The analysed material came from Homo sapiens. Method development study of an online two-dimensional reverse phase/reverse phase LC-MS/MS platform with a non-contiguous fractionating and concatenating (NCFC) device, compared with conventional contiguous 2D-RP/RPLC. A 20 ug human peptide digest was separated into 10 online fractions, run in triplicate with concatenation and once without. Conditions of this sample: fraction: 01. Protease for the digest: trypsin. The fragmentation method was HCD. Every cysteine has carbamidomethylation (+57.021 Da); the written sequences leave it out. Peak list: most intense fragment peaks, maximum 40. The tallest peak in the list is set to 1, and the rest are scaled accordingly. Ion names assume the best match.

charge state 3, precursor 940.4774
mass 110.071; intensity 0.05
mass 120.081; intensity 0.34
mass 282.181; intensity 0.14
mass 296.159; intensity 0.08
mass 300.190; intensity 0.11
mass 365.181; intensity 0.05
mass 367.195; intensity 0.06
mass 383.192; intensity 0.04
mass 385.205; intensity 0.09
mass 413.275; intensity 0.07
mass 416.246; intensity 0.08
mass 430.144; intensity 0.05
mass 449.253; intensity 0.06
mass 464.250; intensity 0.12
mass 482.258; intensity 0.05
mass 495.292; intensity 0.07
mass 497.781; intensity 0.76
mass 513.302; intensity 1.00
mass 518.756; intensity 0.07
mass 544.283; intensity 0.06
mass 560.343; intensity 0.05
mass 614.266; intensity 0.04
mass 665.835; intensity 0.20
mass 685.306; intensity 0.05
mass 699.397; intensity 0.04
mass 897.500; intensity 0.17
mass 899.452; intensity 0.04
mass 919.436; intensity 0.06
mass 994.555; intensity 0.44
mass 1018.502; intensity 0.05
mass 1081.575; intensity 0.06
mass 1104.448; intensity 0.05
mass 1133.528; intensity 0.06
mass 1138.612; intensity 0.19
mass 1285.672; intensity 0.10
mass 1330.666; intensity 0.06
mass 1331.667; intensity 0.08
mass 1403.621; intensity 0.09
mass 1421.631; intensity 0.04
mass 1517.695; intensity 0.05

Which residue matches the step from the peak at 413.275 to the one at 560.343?
It works out to 147.068, which fits phenylalanine (F) (residue mass 147.068).

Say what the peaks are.
120.08 is imm F, 282.18 is b3-H2O, 296.16 is int PPT, 300.19 is b3, 367.20 is int PPAT, 383.19 is int SPPT, 385.21 is int PTSV, 413.28 is b4, 416.25 is y4, 449.25 is y9(2+), 482.26 is int PPTSV, 495.29 is y5-H2O, 497.78 is y10(2+), 513.30 is y5, 560.34 is b5, 699.40 is y7, 897.50 is y9, 919.44 is b8, 994.56 is y10, 1018.50 is b9, 1081.58 is y11, 1133.53 is b10, 1138.61 is y12, 1285.67 is y13, 1403.62 is b14-H2O, 1421.63 is b14

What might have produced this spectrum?
VSLLFEDDVDSGGSLFGSPPTSVPPATK
Estimated probability: 0.90

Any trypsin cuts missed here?
Missed sites: 0.

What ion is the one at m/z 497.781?
Assignment for m/z 497.781: y10(2+), i.e. the last 10 residues (PPTSVPPATK), charge 2+.